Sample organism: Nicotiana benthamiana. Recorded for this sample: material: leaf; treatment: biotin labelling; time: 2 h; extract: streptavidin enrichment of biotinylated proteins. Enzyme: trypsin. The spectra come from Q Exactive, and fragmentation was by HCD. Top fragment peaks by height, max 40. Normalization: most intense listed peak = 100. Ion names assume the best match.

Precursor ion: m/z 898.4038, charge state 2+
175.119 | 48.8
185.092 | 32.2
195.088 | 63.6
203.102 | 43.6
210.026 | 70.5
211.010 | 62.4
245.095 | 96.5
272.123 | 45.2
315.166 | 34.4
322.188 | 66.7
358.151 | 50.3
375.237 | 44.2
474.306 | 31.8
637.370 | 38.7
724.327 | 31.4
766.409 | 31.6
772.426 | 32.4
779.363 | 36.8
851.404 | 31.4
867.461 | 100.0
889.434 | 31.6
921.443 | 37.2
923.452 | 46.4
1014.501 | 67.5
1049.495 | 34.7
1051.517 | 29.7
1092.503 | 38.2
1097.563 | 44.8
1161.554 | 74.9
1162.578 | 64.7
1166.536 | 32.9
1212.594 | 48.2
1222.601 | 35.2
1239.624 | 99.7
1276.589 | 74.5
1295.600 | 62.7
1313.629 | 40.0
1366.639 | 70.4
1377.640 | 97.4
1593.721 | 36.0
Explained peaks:
ion	m/z
y1	175.119
b2-H2O	185.092
b2	203.102
b3-H2O	272.123
y3	375.237
y4	474.306
y5	637.370
y6	766.409
y7	867.461
y8	1014.501
y9-CH4SO	1097.563
y9	1161.554
y10-CH4SO	1212.594
y10	1276.589
y11	1377.640
y13	1593.721
Possible peptides:
1. TTSETDFM[Oxidation]TEYVVTR	confident
Modified residues: oxidation on M8
Elemental formula: C76H118N18O30S
Theoretical neutral mass: 1794.7982 Da
Explained intensity: 42%
Bond coverage: 11 of 14
Precursor neutral mass: 1794.793 Da
Order not shown by the fragments: S3-E4, V13-T14